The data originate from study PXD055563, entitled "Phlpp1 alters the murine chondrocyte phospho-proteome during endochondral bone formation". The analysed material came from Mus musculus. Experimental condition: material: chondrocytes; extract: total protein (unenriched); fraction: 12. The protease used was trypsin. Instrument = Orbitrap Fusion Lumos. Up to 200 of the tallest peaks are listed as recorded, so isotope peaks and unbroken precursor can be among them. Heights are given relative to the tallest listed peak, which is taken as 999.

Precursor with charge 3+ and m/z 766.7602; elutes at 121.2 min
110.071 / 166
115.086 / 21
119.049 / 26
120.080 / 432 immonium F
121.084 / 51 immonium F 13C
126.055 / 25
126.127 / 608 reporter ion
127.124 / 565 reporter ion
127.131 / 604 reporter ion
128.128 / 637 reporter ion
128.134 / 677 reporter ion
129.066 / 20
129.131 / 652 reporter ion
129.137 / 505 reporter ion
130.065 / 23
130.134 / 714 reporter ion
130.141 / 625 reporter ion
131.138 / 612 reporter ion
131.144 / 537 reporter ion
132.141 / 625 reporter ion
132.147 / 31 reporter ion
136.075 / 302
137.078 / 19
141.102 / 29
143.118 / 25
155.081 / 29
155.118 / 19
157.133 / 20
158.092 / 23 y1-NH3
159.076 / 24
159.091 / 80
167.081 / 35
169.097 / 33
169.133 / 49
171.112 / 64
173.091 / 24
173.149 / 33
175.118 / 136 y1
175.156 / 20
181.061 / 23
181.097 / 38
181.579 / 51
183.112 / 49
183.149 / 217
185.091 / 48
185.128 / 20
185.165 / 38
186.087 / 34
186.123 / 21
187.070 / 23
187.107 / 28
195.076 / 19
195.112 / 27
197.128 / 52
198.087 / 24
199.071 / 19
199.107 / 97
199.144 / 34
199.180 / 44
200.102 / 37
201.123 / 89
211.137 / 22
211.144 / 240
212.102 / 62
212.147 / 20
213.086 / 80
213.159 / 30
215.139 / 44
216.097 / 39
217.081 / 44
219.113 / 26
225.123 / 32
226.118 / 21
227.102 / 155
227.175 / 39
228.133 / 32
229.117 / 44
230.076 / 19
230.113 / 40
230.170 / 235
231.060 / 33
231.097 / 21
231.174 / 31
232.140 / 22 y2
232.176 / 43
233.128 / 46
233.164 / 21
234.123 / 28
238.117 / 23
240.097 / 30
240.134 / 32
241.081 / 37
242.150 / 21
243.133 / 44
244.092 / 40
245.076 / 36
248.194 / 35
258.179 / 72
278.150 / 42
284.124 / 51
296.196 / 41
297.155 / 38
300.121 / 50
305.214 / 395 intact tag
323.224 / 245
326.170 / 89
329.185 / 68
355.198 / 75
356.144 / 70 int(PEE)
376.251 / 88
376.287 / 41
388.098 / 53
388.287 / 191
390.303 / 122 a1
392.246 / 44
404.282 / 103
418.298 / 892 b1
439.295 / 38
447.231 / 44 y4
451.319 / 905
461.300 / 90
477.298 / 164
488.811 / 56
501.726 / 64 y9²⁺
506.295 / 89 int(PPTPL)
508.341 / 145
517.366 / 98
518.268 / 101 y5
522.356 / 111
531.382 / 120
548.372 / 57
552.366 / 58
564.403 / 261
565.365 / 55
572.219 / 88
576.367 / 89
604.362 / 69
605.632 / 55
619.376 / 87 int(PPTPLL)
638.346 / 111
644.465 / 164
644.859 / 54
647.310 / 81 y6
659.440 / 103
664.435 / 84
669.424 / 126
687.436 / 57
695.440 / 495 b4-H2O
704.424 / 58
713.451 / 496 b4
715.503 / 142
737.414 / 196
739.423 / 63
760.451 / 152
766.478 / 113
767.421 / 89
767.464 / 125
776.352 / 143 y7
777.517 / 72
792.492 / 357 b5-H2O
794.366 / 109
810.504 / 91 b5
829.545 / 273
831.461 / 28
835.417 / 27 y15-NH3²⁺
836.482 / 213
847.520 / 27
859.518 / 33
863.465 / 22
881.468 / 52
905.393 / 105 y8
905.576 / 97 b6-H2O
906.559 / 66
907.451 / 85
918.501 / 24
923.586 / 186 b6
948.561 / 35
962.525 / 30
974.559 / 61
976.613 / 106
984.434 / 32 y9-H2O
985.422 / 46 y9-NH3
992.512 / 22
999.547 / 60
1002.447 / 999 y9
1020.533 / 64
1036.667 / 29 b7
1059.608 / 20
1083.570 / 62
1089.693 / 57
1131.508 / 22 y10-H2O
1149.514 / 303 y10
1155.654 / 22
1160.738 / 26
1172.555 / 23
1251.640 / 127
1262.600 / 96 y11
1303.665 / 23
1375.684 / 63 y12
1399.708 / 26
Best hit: [TMTpro]-LPPTPLLLFPEEEATNGR
Confidence in the match: 0.99
Alternatives: none in contention
Modifications: a TMTpro tag on the N-terminus
Mass error: -0.2 ppm
Intensity explained: 55%
Backbone bonds with an ion: 14 of 17
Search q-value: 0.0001
Order taken from the database: P2-T4, T15-N16